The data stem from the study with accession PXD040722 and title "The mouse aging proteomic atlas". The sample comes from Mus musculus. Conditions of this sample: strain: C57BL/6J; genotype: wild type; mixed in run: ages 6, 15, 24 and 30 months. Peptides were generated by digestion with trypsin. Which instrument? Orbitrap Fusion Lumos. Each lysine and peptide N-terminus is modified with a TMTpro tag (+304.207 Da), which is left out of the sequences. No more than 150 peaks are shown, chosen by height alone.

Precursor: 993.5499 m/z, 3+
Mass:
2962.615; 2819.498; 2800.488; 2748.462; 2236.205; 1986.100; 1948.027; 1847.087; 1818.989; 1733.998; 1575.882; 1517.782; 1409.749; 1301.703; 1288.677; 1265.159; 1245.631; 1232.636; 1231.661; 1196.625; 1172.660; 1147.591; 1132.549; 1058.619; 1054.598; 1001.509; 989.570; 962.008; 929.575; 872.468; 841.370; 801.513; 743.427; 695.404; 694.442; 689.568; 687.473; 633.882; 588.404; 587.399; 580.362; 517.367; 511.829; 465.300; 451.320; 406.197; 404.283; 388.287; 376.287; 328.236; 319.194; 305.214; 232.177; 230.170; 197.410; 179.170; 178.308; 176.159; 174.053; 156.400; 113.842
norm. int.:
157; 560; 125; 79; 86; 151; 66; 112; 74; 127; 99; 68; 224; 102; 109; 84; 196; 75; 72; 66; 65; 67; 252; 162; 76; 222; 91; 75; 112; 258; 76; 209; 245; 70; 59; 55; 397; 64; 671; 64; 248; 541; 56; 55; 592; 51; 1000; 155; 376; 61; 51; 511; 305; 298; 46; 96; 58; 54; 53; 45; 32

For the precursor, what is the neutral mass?
2977.628 Da, obtained as 3 × (m/z − 1.00728).

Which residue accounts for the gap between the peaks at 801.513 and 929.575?
Spacing 128.062 -> glutamine (Q), residue mass 128.059.

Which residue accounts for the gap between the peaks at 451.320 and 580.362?
The gap amounts to 129.042; the matching residue is glutamate (E) at residue mass 129.043.

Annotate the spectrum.
451.320 is y1; 580.362 is y2; 743.427 is y3; 872.468 is y4; 1001.509 is y5; 1132.549 is y6; 1245.631 is y7; 404.283 is b1; 517.367 is b2; 588.404 is b3; 687.473 is b4; 801.513 is b5; 929.575 is b6; 1058.619 is b7; 1172.660 is b8; 1301.703 is b9; 1733.998 is b10; 1847.087 is b11; 989.570 is b12++; 2236.205 is b14; 376.287 is a1; 305.214 is intact tag

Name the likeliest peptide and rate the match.
VLAVNQENEKLMEEYEK (99%)

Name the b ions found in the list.
b1, b2, b3, b4, b5, b6, b7, b8, b9, b10, b11, b12 and b14.

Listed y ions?
y1, y2, y3, y4, y5, y6 and y7.

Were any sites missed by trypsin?
Number missed: 1, directly after K10.

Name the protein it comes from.
Alpha-actinin-3 (Actn3, O88990), residues 278 to 294.